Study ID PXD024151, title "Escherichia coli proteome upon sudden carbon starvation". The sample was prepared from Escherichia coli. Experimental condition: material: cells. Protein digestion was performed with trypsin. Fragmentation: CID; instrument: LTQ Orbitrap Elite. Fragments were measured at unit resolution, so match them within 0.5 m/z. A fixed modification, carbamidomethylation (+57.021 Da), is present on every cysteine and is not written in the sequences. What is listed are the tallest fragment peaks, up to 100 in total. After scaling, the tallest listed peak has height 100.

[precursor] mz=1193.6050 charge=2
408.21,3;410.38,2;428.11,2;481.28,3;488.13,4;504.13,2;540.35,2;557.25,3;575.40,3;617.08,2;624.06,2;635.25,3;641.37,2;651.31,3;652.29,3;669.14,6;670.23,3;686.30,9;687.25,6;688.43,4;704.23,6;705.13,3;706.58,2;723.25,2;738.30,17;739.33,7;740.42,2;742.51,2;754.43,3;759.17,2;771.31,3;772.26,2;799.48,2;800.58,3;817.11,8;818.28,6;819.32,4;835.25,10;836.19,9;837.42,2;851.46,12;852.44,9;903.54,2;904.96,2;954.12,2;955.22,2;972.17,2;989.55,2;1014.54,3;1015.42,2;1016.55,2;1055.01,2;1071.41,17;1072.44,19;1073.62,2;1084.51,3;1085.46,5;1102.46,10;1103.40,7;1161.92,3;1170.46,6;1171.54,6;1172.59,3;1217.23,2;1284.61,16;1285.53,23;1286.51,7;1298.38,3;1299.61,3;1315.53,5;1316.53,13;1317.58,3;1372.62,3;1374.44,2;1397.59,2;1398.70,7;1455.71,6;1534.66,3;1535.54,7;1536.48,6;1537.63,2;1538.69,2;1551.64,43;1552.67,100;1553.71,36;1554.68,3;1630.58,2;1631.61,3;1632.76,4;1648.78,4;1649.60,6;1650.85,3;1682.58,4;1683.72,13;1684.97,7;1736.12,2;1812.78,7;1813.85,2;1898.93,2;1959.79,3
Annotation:
- y4, 488.13
- y5 +Y, 651.31
- y6 +S, 738.30
- y7 +L, 851.46
- y8 +Y, 1014.54
- y9 +G, 1071.41
- y10 +V, 1170.46
- y11 +N, 1284.61
- y14 +PGL, 1551.64
- b4, 428.11
- b6 +M[+15.9949]E, 704.23
- b7 +M, 835.25
- b10 +PGL, 1102.46
- b12 +NV, 1315.53
- b13 +G, 1372.62
- b14 +Y, 1535.54
- b15 +L, 1648.78
- y14-NH3, 1534.66
- b5-H2O, 557.25
- b6-H2O, 686.30
- b10-NH3, 1085.46
- b15-NH3, 1631.61
- b6 M+1, 705.13
- y6 M+1, 739.33
- y8 M+1, 1015.42
- b10 M+1, 1103.40
- b14 M+1, 1536.48
Best hit: SINLM[+15.9949]EMPGLNVGYLSYNVQK [0.85]; else other [0.15]
Precursor error: +10.3 ppm
Share of listed intensity explained: 34%
Cleavages seen: 11 of 20
Source protein: Dipeptide-binding protein (dppA, P23847)
Protein's organism: Escherichia coli
Measured neutral mass: 2385.195 Da
Order taken from the database: S1-L4, M5-E6, P8-L10, N18-K21